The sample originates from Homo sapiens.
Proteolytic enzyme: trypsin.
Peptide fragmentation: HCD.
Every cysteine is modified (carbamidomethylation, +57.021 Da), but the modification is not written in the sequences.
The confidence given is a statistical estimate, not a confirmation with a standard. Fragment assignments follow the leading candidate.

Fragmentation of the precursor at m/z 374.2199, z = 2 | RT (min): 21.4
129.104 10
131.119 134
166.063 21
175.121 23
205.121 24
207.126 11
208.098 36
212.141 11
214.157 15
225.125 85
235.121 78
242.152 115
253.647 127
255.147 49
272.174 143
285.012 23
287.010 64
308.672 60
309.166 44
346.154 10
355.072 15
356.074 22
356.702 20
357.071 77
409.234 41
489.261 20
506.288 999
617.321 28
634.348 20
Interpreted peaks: 175.12: y1 +R, 272.17: y2 +P, 409.23: y3 +H, 506.29: y4 +P, 253.65: y4(2+), 634.35: y5 +Q, 242.15: b2 +IQ, 255.15: y2-17, 489.26: y4-17, 617.32: y5-17, 309.17: y5-17(2+), 225.13: b2-17, 214.16: a2, 207.13: int. PH-28, 235.12: int. PH
Proposed peptide: IQPHPR
Confidence: 50%
Competing matches: LQPHPR (50%)